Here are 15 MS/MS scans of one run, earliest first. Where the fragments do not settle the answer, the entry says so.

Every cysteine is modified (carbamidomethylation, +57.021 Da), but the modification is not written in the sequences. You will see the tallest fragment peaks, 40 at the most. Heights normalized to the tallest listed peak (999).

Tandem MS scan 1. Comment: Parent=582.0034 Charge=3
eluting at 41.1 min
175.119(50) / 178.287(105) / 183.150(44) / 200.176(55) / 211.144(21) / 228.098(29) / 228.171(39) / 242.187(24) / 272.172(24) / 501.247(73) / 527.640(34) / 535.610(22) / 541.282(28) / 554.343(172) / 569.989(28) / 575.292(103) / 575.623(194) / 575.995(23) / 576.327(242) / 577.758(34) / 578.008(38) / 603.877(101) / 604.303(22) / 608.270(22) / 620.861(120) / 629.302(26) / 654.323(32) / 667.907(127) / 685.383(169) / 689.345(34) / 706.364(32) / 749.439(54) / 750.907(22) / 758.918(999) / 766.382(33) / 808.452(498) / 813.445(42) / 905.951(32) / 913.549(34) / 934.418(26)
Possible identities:
  KVFEGNRPTNSILLR [90%]
Modifications: none
Ions assigned:
175.119(50) <y1+> / 178.287(105) <unassigned> / 183.150(44) <unassigned> / 200.176(55) <a2+> / 211.144(21) <b2-NH3+> / 228.098(29) <unassigned> / 228.171(39) <b2+> / 242.187(24) <unassigned> / 272.172(24) <unassigned> / 501.247(73) <unassigned> / 527.640(34) <unassigned> / 535.610(22) <unassigned> / 541.282(28) <unassigned> / 554.343(172) <unassigned> / 569.989(28) <unassigned> / 575.292(103) <unassigned> / 575.623(194) <unassigned> / 575.995(23) <p-H2O+++> / 576.327(242) <p-NH3+++> / 577.758(34) <unassigned> / 578.008(38) <unassigned> / 603.877(101) <unassigned> / 604.303(22) <unassigned> / 608.270(22) <unassigned> / 620.861(120) <y11++> / 629.302(26) <unassigned> / 654.323(32) <unassigned> / 667.907(127) <unassigned> / 685.383(169) <y12++> / 689.345(34) <unassigned> / 706.364(32) <unassigned> / 749.439(54) <unassigned> / 750.907(22) <unassigned> / 758.918(999) <y13++> / 766.382(33) <unassigned> / 808.452(498) <y14++> / 813.445(42) <b7-H2O+> / 905.951(32) <unassigned> / 913.549(34) <y8+> / 934.418(26) <unassigned>

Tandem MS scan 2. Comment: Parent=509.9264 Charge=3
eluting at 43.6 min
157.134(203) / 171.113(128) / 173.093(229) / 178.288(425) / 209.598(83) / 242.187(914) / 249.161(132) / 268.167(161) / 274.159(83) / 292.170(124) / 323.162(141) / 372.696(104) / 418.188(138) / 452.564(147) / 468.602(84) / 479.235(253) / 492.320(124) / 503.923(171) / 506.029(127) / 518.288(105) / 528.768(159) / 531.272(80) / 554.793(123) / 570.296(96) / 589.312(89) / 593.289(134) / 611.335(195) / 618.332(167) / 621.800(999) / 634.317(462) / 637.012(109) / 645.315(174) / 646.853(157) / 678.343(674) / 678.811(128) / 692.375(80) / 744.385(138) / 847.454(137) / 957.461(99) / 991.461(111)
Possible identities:
  ATLGEVGNAE[Methyl]HM[Oxidation]LR [35%]
  none of these [65%]
Ions assigned:
157.134(203) <unassigned> / 171.113(128) <unassigned> / 173.093(229) <b2+> / 178.288(425) <unassigned> / 209.598(83) <unassigned> / 242.187(914) <unassigned> / 249.161(132) <unassigned> / 268.167(161) <b3-H2O+> / 274.159(83) <unassigned> / 292.170(124) <unassigned> / 323.162(141) <unassigned> / 372.696(104) <unassigned> / 418.188(138) <unassigned> / 452.564(147) <y12+++> / 468.602(84) <unassigned> / 479.235(253) <y8++> / 492.320(124) <unassigned> / 503.923(171) <p-H2O+++> / 506.029(127) <unassigned> / 518.288(105) <unassigned> / 528.768(159) <y9++> / 531.272(80) <unassigned> / 554.793(123) <unassigned> / 570.296(96) <unassigned> / 589.312(89) <unassigned> / 593.289(134) <y10++> / 611.335(195) <unassigned> / 618.332(167) <unassigned> / 621.800(999) <y11++> / 634.317(462) <unassigned> / 637.012(109) <unassigned> / 645.315(174) <unassigned> / 646.853(157) <unassigned> / 678.343(674) <y12++> / 678.811(128) <unassigned> / 692.375(80) <unassigned> / 744.385(138) <unassigned> / 847.454(137) <unassigned> / 957.461(99) <y8+> / 991.461(111) <unassigned>

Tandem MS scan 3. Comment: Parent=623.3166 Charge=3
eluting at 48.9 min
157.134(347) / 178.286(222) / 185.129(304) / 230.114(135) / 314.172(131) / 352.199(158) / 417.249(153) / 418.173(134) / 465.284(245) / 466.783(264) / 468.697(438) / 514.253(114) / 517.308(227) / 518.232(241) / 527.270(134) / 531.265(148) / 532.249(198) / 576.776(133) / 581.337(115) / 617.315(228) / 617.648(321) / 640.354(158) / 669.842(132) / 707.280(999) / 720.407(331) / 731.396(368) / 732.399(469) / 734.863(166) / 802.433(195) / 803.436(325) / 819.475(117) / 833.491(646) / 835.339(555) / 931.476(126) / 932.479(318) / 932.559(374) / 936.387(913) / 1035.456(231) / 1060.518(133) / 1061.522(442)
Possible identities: unknown

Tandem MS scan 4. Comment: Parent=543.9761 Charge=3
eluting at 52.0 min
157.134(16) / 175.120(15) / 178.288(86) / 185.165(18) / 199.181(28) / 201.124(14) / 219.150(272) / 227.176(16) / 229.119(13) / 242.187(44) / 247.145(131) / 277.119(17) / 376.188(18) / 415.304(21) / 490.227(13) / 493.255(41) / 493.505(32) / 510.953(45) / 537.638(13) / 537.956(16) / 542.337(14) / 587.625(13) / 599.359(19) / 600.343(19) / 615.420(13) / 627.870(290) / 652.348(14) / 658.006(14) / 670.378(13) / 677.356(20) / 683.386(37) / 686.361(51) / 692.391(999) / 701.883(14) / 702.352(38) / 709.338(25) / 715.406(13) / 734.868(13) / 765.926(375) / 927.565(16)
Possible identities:
  VFEGNRPTNSILLR[Methyl] [70%]
  none of these [30%]
Ions assigned:
157.134(16) <unassigned> / 175.120(15) <unassigned> / 178.288(86) <unassigned> / 185.165(18) <unassigned> / 199.181(28) <internal IL-CO> / 201.124(14) <internal SI> / 219.150(272) <a2+> / 227.176(16) <internal IL> / 229.119(13) <unassigned> / 242.187(44) <unassigned> / 247.145(131) <b2+> / 277.119(17) <internal FE> / 376.188(18) <b3+> / 415.304(21) <y3+> / 490.227(13) <unassigned> / 493.255(41) <unassigned> / 493.505(32) <unassigned> / 510.953(45) <y13+++> / 537.638(13) <unassigned> / 537.956(16) <unassigned> / 542.337(14) <y9++> / 587.625(13) <unassigned> / 599.359(19) <y10++> / 600.343(19) <unassigned> / 615.420(13) <y5+> / 627.870(290) <y11++> / 652.348(14) <unassigned> / 658.006(14) <unassigned> / 670.378(13) <unassigned> / 677.356(20) <unassigned> / 683.386(37) <y12-H2O++> / 686.361(51) <unassigned> / 692.391(999) <y12++> / 701.883(14) <unassigned> / 702.352(38) <unassigned> / 709.338(25) <unassigned> / 715.406(13) <unassigned> / 734.868(13) <unassigned> / 765.926(375) <y13++> / 927.565(16) <y8+>

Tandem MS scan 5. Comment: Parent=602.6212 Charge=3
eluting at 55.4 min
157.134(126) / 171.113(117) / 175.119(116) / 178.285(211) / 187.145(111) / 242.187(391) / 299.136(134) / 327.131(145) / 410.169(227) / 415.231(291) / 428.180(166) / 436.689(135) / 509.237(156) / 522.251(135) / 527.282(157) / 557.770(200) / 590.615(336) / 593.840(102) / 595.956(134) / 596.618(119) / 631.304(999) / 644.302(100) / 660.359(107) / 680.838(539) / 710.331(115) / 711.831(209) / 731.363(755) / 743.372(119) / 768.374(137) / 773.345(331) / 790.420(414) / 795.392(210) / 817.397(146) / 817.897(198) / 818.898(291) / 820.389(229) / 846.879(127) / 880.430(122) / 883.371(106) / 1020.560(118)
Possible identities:
  ESGATVFAYHVNDPE[Methyl]R [85%]
  none of these [15%]
Modifications: methylation on E15
Ions assigned:
157.134(126) <unassigned> / 171.113(117) <unassigned> / 175.119(116) <y1+> / 178.285(211) <unassigned> / 187.145(111) <unassigned> / 242.187(391) <unassigned> / 299.136(134) <unassigned> / 327.131(145) <b4-H2O+> / 410.169(227) <unassigned> / 415.231(291) <y3+> / 428.180(166) <b5-H2O+> / 436.689(135) <unassigned> / 509.237(156) <unassigned> / 522.251(135) <y8++> / 527.282(157) <unassigned> / 557.770(200) <y9++> / 590.615(336) <unassigned> / 593.840(102) <unassigned> / 595.956(134) <unassigned> / 596.618(119) <p-H2O+++> / 631.304(999) <y10++> / 644.302(100) <y5+> / 660.359(107) <unassigned> / 680.838(539) <y11++> / 710.331(115) <unassigned> / 711.831(209) <unassigned> / 731.363(755) <y12++> / 743.372(119) <y6+> / 768.374(137) <unassigned> / 773.345(331) <unassigned> / 790.420(414) <unassigned> / 795.392(210) <y14++> / 817.397(146) <unassigned> / 817.897(198) <unassigned> / 818.898(291) <unassigned> / 820.389(229) <unassigned> / 846.879(127) <unassigned> / 880.430(122) <y7+> / 883.371(106) <unassigned> / 1020.560(118) <unassigned>

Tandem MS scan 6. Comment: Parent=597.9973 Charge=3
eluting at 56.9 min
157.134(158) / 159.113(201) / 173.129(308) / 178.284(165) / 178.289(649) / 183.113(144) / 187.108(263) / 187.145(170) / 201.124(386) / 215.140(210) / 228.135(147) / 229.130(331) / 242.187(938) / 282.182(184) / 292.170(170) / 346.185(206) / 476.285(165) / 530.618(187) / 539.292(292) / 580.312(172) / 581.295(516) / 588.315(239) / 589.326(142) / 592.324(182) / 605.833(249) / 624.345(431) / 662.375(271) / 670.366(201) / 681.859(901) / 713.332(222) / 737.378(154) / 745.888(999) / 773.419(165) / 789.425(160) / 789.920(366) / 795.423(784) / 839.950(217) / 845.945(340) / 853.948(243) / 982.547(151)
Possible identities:
  LTGNT[Dehydrated]LEVAQLHSTLGR [35%]
  none of these [65%]
Ions assigned:
157.134(158) <unassigned> / 159.113(201) <unassigned> / 173.129(308) <unassigned> / 178.284(165) <unassigned> / 178.289(649) <unassigned> / 183.113(144) <unassigned> / 187.108(263) <unassigned> / 187.145(170) <a2+> / 201.124(386) <unassigned> / 215.140(210) <b2+> / 228.135(147) <unassigned> / 229.130(331) <unassigned> / 242.187(938) <unassigned> / 282.182(184) <unassigned> / 292.170(170) <unassigned> / 346.185(206) <unassigned> / 476.285(165) <unassigned> / 530.618(187) <unassigned> / 539.292(292) <unassigned> / 580.312(172) <unassigned> / 581.295(516) <unassigned> / 588.315(239) <unassigned> / 589.326(142) <unassigned> / 592.324(182) <p-NH3+++> / 605.833(249) <y11++> / 624.345(431) <unassigned> / 662.375(271) <y12++> / 670.366(201) <y6+> / 681.859(901) <unassigned> / 713.332(222) <unassigned> / 737.378(154) <unassigned> / 745.888(999) <unassigned> / 773.419(165) <unassigned> / 789.425(160) <y15++> / 789.920(366) <unassigned> / 795.423(784) <unassigned> / 839.950(217) <y16++> / 845.945(340) <unassigned> / 853.948(243) <unassigned> / 982.547(151) <y9+>

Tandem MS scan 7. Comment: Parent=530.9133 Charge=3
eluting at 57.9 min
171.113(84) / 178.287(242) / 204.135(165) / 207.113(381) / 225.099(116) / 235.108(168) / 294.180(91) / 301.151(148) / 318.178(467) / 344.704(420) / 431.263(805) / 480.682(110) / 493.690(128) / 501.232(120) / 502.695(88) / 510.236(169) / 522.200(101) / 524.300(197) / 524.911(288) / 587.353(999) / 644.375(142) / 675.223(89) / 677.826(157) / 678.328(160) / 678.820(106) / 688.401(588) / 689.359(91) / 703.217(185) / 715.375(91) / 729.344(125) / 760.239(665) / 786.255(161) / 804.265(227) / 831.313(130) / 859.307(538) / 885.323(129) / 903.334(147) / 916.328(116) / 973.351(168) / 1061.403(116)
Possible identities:
  AYEDAETVTGVINGK with an aluminium ion in place of three protons (+23.958 Da); the site is not settled [90%]
Ions assigned:
171.113(84) <unassigned> / 178.287(242) <unassigned> / 204.135(165) <y2+> / 207.113(381) <a2+> / 225.099(116) <unassigned> / 235.108(168) <b2+> / 294.180(91) <y6++> / 301.151(148) <y3-NH3+> / 318.178(467) <y3+> / 344.704(420) <y7++> / 431.263(805) <y4+> / 480.682(110) <unassigned> / 493.690(128) <unassigned> / 501.232(120) <unassigned> / 502.695(88) <unassigned> / 510.236(169) <unassigned> / 522.200(101) <unassigned> / 524.300(197) <unassigned> / 524.911(288) <p-H2O+++> / 587.353(999) <y6+> / 644.375(142) <unassigned> / 675.223(89) <a6+> / 677.826(157) <unassigned> / 678.328(160) <unassigned> / 678.820(106) <y13++> / 688.401(588) <y7+> / 689.359(91) <unassigned> / 703.217(185) <b6+> / 715.375(91) <unassigned> / 729.344(125) <unassigned> / 760.239(665) <unassigned> / 786.255(161) <b7-H2O+> / 804.265(227) <b7+> / 831.313(130) <unassigned> / 859.307(538) <unassigned> / 885.323(129) <b8-H2O+> / 903.334(147) <b8+> / 916.328(116) <unassigned> / 973.351(168) <unassigned> / 1061.403(116) <b10+>

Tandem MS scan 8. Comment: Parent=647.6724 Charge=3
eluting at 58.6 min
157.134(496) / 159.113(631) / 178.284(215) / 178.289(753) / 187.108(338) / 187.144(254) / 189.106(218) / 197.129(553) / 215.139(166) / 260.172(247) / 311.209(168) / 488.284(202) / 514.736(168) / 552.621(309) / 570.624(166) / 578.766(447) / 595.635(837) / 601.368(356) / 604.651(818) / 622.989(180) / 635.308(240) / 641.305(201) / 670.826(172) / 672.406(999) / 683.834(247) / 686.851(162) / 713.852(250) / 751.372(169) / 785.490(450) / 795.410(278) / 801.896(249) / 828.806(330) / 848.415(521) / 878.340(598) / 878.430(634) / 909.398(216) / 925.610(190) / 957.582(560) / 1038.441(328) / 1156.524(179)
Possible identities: none found

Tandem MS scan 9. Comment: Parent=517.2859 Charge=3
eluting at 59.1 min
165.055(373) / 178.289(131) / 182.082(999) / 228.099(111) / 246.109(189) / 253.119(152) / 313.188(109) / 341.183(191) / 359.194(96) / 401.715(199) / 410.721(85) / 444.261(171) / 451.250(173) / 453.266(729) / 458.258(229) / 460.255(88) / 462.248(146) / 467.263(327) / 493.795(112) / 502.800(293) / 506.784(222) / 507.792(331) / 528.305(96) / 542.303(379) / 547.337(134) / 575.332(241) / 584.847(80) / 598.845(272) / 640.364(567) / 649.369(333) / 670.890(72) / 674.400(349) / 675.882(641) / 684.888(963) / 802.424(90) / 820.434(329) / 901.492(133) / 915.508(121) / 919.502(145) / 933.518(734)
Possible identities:
  KLFTLNTGHAITAY [85%]
  none of these [15%]
Modifications: none
Ions assigned:
165.055(373) <unassigned> / 178.289(131) <unassigned> / 182.082(999) <y1+> / 228.099(111) <unassigned> / 246.109(189) <unassigned> / 253.119(152) <y2+> / 313.188(109) <unassigned> / 341.183(191) <unassigned> / 359.194(96) <unassigned> / 401.715(199) <unassigned> / 410.721(85) <unassigned> / 444.261(171) <unassigned> / 451.250(173) <unassigned> / 453.266(729) <unassigned> / 458.258(229) <unassigned> / 460.255(88) <unassigned> / 462.248(146) <unassigned> / 467.263(327) <unassigned> / 493.795(112) <unassigned> / 502.800(293) <unassigned> / 506.784(222) <b9++> / 507.792(331) <unassigned> / 528.305(96) <unassigned> / 542.303(379) <b10++> / 547.337(134) <unassigned> / 575.332(241) <unassigned> / 584.847(80) <unassigned> / 598.845(272) <b11++> / 640.364(567) <b12-H2O++> / 649.369(333) <b12++> / 670.890(72) <unassigned> / 674.400(349) <unassigned> / 675.882(641) <b13-H2O++> / 684.888(963) <b13++> / 802.424(90) <unassigned> / 820.434(329) <unassigned> / 901.492(133) <unassigned> / 915.508(121) <unassigned> / 919.502(145) <unassigned> / 933.518(734) <unassigned>

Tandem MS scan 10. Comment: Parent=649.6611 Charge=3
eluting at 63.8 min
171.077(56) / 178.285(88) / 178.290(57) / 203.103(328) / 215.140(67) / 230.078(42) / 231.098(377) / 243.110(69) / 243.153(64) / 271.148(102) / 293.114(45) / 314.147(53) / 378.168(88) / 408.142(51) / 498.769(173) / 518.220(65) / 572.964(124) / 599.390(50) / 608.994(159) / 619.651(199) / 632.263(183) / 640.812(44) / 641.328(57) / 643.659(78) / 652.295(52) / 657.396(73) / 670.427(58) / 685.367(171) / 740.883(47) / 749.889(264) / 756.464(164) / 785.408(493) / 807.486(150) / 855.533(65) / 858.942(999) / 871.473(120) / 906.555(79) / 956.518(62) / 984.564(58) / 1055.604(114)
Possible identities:
  SE[Methyl]FAENDAYVHATPLIR [90%]
Modifications: methylation on E2
Ions assigned:
171.077(56) <unassigned> / 178.285(88) <unassigned> / 178.290(57) <unassigned> / 203.103(328) <a2+> / 215.140(67) <unassigned> / 230.078(42) <internal ND> / 231.098(377) <b2+> / 243.110(69) <unassigned> / 243.153(64) <unassigned> / 271.148(102) <unassigned> / 293.114(45) <unassigned> / 314.147(53) <unassigned> / 378.168(88) <b3+> / 408.142(51) <unassigned> / 498.769(173) <unassigned> / 518.220(65) <unassigned> / 572.964(124) <y15+++> / 599.390(50) <y5+> / 608.994(159) <unassigned> / 619.651(199) <unassigned> / 632.263(183) <unassigned> / 640.812(44) <unassigned> / 641.328(57) <unassigned> / 643.659(78) <p-H2O+++> / 652.295(52) <unassigned> / 657.396(73) <unassigned> / 670.427(58) <y6+> / 685.367(171) <y12++> / 740.883(47) <y13-H2O++> / 749.889(264) <y13++> / 756.464(164) <unassigned> / 785.408(493) <y14++> / 807.486(150) <y7+> / 855.533(65) <unassigned> / 858.942(999) <y15++> / 871.473(120) <unassigned> / 906.555(79) <y8+> / 956.518(62) <unassigned> / 984.564(58) <unassigned> / 1055.604(114) <unassigned>

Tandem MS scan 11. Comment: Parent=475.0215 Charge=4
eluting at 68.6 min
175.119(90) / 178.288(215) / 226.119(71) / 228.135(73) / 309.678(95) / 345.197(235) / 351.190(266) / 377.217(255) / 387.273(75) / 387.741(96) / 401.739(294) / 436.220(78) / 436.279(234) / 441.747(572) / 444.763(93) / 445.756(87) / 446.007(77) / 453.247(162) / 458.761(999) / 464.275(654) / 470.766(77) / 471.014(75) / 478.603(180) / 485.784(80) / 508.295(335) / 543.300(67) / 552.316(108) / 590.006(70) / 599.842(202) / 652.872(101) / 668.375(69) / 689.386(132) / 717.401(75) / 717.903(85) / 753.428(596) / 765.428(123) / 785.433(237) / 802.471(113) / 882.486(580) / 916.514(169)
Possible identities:
  RGHIPGALNVPWT[Dehydrated]ELVR [55%]
  RGHIPGALNVPWTE[Dehydrated]LVR [35%]
These differ only in where the modification sits.
Ions assigned for the first candidate:
175.119(90) <y1+> / 178.288(215) <unassigned> / 226.119(71) <internal PGA> / 228.135(73) <internal LN> / 309.678(95) <b6++> / 345.197(235) <b7++> / 351.190(266) <b3+> / 377.217(255) <unassigned> / 387.273(75) <y3+> / 387.741(96) <unassigned> / 401.739(294) <b8++> / 436.220(78) <unassigned> / 436.279(234) <a4+> / 441.747(572) <y7++> / 444.763(93) <unassigned> / 445.756(87) <unassigned> / 446.007(77) <unassigned> / 453.247(162) <internal PGALN> / 458.761(999) <b9++> / 464.275(654) <b4+> / 470.766(77) <p-NH3++++> / 471.014(75) <p-NH3++++ 13C> / 478.603(180) <unassigned> / 485.784(80) <unassigned> / 508.295(335) <b10++> / 543.300(67) <unassigned> / 552.316(108) <internal PGALNV> / 590.006(70) <unassigned> / 599.842(202) <unassigned> / 652.872(101) <unassigned> / 668.375(69) <unassigned> / 689.386(132) <b7+> / 717.401(75) <y13++> / 717.903(85) <y13++ 13C> / 753.428(596) <unassigned> / 765.428(123) <y14-NH3++> / 785.433(237) <y6+> / 802.471(113) <b8+> / 882.486(580) <y7+> / 916.514(169) <b9+>

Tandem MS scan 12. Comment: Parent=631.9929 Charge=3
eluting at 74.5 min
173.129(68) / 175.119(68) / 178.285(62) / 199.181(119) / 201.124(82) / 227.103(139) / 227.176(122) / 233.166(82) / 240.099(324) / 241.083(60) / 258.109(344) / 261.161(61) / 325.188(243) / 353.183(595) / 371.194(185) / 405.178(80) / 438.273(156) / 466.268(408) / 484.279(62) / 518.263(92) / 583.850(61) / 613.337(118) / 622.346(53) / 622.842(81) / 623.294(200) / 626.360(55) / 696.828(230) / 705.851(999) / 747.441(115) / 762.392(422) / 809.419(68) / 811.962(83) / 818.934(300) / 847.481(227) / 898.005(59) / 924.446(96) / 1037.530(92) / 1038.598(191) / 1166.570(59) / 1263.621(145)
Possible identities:
  EQIIFPEIDYD[Methyl]KVDR [40%]
  EQIIFPEIDYDKVD[Methyl]R [35%]
  EQIIFPEIDYDK[Methyl]VDR [10%]
  none of these [15%]
These differ only in where the modification sits.
Ions assigned for the first candidate:
173.129(68) <unassigned> / 175.119(68) <y1+> / 178.285(62) <unassigned> / 199.181(119) <internal II-CO> / 201.124(82) <unassigned> / 227.103(139) <internal PE> / 227.176(122) <internal II> / 233.166(82) <internal IF-CO> / 240.099(324) <b2-H2O+> / 241.083(60) <b2-NH3+> / 258.109(344) <b2+> / 261.161(61) <internal IF> / 325.188(243) <unassigned> / 353.183(595) <b3-H2O+> / 371.194(185) <b3+> / 405.178(80) <unassigned> / 438.273(156) <unassigned> / 466.268(408) <b4-H2O+> / 484.279(62) <b4+> / 518.263(92) <unassigned> / 583.850(61) <unassigned> / 613.337(118) <b5-H2O+> / 622.346(53) <unassigned> / 622.842(81) <unassigned> / 623.294(200) <unassigned> / 626.360(55) <unassigned> / 696.828(230) <unassigned> / 705.851(999) <y11++> / 747.441(115) <unassigned> / 762.392(422) <y12++> / 809.419(68) <y6+> / 811.962(83) <unassigned> / 818.934(300) <y13++> / 847.481(227) <unassigned> / 898.005(59) <unassigned> / 924.446(96) <y7+> / 1037.530(92) <y8+> / 1038.598(191) <unassigned> / 1166.570(59) <y9+> / 1263.621(145) <y10+>

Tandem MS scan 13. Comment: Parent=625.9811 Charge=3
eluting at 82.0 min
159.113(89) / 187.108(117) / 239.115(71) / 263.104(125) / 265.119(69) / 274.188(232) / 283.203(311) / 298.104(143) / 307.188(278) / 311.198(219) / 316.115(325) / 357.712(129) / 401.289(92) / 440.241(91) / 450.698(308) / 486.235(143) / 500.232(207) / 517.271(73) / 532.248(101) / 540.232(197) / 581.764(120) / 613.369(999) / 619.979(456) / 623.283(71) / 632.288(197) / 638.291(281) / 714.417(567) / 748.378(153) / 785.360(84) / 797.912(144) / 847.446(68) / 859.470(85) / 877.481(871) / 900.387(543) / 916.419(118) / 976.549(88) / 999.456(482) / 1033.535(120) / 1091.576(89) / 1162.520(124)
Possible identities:
  THN[Deamidated]QGVFDVYTPDILR [80%]
  THNQ[Deamidated]GVFDVYTPDILR [15%]
These differ only in where the modification sits.
Ions assigned for the first candidate:
159.113(89) <unassigned> / 187.108(117) <unassigned> / 239.115(71) <b2+> / 263.104(125) <internal FD> / 265.119(69) <internal YT> / 274.188(232) <unassigned> / 283.203(311) <unassigned> / 298.104(143) <unassigned> / 307.188(278) <y5++> / 311.198(219) <unassigned> / 316.115(325) <unassigned> / 357.712(129) <y6++> / 401.289(92) <y3+> / 440.241(91) <unassigned> / 450.698(308) <b8++> / 486.235(143) <unassigned> / 500.232(207) <b9++> / 517.271(73) <unassigned> / 532.248(101) <unassigned> / 540.232(197) <unassigned> / 581.764(120) <b10++> / 613.369(999) <y5+> / 619.979(456) <p-H2O+++> / 623.283(71) <b11-H2O++> / 632.288(197) <b11++> / 638.291(281) <b6+> / 714.417(567) <y6+> / 748.378(153) <unassigned> / 785.360(84) <b7+> / 797.912(144) <unassigned> / 847.446(68) <unassigned> / 859.470(85) <y7-H2O+> / 877.481(871) <y7+> / 900.387(543) <b8+> / 916.419(118) <unassigned> / 976.549(88) <y8+> / 999.456(482) <b9+> / 1033.535(120) <unassigned> / 1091.576(89) <y9+> / 1162.520(124) <b10+>

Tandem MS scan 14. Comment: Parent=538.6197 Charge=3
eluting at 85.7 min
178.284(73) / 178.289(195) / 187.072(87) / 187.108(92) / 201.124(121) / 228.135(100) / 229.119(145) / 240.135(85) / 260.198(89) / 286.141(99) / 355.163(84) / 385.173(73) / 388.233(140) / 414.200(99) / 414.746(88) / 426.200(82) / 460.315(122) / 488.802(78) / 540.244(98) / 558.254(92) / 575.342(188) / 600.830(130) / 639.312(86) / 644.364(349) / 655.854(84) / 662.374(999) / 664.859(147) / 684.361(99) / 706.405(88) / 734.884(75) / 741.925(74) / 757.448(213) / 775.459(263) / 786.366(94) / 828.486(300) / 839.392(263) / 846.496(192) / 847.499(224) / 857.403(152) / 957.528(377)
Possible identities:
  ADVQGSVE[Dehydrated]AISDSLLK [50%]
  ADVQGSVEAIS[Dehydrated]DSLLK [20%]
  none of these [30%]
These differ only in where the modification sits.
Ions assigned for the first candidate:
178.284(73) <unassigned> / 178.289(195) <unassigned> / 187.072(87) <b2+> / 187.108(92) <internal SV> / 201.124(121) <internal IS> / 228.135(100) <internal VQ> / 229.119(145) <unassigned> / 240.135(85) <unassigned> / 260.198(89) <y2+> / 286.141(99) <b3+> / 355.163(84) <internal GSVE[Dehydrated]> / 385.173(73) <unassigned> / 388.233(140) <y7++> / 414.200(99) <b4+> / 414.746(88) <y8-H2O++> / 426.200(82) <unassigned> / 460.315(122) <y4+> / 488.802(78) <unassigned> / 540.244(98) <b6-H2O+> / 558.254(92) <b6+> / 575.342(188) <y5+> / 600.830(130) <y12++> / 639.312(86) <b7-H2O+> / 644.364(349) <y6-H2O+> / 655.854(84) <y13-H2O++> / 662.374(999) <y6+> / 664.859(147) <y13++> / 684.361(99) <unassigned> / 706.405(88) <unassigned> / 734.884(75) <unassigned> / 741.925(74) <unassigned> / 757.448(213) <y7-H2O+> / 775.459(263) <y7+> / 786.366(94) <unassigned> / 828.486(300) <y8-H2O+> / 839.392(263) <b9+> / 846.496(192) <y8+> / 847.499(224) <unassigned> / 857.403(152) <unassigned> / 957.528(377) <y9+>

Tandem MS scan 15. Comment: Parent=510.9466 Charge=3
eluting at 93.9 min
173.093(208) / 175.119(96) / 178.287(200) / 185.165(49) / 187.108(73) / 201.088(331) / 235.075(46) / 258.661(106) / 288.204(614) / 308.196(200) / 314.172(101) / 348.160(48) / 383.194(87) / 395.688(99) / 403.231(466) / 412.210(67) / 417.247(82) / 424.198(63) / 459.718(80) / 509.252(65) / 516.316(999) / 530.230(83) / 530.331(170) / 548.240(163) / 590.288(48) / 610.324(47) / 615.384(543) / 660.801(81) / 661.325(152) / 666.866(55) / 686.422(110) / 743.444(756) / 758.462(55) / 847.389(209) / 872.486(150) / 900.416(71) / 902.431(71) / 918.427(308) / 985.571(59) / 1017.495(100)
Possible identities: no peptide assigned

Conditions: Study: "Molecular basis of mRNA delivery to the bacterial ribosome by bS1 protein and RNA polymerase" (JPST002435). The origin of the sample is Escherichia coli. Recorded for this sample: fraction: peptide SEC fraction 10. The proteins were cleaved with trypsin. Precursors were fragmented using HCD; instrument: Orbitrap Fusion Lumos.